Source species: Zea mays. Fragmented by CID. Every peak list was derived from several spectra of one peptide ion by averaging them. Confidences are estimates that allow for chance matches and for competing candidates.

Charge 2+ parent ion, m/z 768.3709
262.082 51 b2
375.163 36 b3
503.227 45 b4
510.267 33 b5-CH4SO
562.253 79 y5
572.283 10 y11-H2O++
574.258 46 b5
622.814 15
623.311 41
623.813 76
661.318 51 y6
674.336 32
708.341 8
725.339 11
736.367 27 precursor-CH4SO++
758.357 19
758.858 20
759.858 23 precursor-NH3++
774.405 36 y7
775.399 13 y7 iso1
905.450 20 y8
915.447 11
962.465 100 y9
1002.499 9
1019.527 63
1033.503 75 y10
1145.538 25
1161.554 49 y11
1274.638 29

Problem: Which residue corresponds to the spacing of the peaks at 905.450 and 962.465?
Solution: Subtraction gives 57.015, which matches the residue mass of glycine (G) (57.021).

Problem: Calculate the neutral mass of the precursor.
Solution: Multiplying (m/z − 1.00728) by 2 gives a neutral mass of 1534.727 Da.

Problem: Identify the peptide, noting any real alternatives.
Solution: NM[+15.9949]LQAGMIVGGWDK
Conf.: near certain

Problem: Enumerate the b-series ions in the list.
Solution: b2, b3, b4 and b5.

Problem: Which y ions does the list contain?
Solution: y5, y6, y7, y8, y9, y10 and y11.

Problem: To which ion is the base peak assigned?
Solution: The peak at m/z 962.465 belongs to y9, i.e. the last 9 residues (GMIVGGWDK), charge 1+.